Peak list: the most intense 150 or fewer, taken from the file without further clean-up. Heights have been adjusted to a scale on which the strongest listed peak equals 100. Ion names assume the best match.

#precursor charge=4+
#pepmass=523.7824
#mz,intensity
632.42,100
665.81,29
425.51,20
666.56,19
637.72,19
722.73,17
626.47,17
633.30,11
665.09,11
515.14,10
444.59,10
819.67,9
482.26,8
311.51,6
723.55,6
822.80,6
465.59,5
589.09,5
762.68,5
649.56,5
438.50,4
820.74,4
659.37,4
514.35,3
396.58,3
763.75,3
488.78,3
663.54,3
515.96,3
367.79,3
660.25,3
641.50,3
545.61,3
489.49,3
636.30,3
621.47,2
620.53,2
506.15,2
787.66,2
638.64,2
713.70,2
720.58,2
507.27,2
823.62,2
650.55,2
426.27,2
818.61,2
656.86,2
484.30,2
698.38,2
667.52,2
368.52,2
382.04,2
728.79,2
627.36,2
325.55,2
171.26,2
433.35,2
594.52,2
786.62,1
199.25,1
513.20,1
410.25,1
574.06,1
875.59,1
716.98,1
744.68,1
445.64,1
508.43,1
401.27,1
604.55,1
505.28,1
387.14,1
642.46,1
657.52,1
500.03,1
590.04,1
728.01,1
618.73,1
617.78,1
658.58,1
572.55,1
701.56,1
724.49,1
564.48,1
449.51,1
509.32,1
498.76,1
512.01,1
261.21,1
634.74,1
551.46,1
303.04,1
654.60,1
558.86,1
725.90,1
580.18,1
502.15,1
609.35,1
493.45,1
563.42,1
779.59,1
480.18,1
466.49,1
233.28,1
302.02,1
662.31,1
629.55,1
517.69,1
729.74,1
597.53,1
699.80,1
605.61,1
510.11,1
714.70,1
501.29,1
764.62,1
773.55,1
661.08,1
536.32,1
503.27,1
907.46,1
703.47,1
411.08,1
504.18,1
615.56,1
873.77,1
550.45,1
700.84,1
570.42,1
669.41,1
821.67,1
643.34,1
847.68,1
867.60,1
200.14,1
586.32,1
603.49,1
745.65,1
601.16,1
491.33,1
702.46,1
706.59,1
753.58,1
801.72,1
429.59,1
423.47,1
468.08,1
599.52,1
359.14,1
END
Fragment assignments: y9++ at 545.61, y11++ at 637.72, y11+++ at 425.51, y12+++ at 444.59, y13++ at 722.73, y15++ at 822.80, y17+++ at 632.42, b6 at 649.56, b7 at 762.68, b8 at 819.67, y17-H2O+++ or y17-NH3+++ at 626.47, b13-H2O++ or y18+++ at 665.09, b6 isotope at 650.55, b8 isotope at 820.74
ID: VVLHSILGPSITEFDHAEK [confident]
Mods: none
Elemental formula: C95H150N24O29
Theoretical neutral mass: 2091.1001 Da
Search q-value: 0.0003
Measured neutral mass: 2091.100 Da
Order not shown by the fragments: L3-H4, S5-I6, P9-S10, I11-K19

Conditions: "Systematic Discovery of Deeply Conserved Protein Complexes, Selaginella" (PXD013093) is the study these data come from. The biological material was derived from Selaginella moellendorffii. Native extract in Tris/NaCl/NP40 buffer; SEC or triple-column ion exchange (PolyWax, PolyWax, PolyCAT) HPLC fractionation; SP3 or ultrafiltration buffer exchange, reduction/alkylation, trypsin digest, C18 desalting; 75 min data-dependent LC-MS/MS on Orbitrap Fusion/Lumos. Conditions of this sample: run type: fraction series; material: green tissue; extract: native protein extract, size exclusion chromatography; fraction: SEC fraction 06. The proteins underwent trypsin digestion. Instrument | Orbitrap Fusion Lumos. MS2 resolution: low (0.5 m/z tolerance).